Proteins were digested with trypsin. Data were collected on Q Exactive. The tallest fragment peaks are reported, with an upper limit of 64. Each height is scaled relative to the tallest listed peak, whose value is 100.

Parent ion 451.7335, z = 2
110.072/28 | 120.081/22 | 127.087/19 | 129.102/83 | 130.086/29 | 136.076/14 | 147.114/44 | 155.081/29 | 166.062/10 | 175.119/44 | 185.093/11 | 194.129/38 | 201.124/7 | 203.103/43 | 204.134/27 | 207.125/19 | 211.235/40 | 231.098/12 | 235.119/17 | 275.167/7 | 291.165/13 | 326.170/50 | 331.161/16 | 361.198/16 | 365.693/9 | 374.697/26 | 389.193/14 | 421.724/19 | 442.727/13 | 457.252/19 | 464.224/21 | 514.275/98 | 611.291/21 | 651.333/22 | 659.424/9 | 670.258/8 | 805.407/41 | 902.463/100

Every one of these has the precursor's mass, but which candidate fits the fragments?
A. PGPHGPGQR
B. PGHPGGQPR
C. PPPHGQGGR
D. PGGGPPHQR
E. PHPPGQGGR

A. Ion types: b and y; matched: 9 for A, 7 for B, 3 for C, 4 for D and 3 for E.

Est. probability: 99%
Annotation: 110.072 is imm. H, 127.087 is a(2), 155.081 is b(2), 175.119 is y(1), 326.170 is y(6) 2+, 361.198 is a(4), 374.697 is y(7) 2+, 389.193 is b(4), 442.727 is p-H2O 2+, 457.252 is y(4), 514.275 is y(5), 651.333 is y(6), 805.407 is y(8), 902.463 is p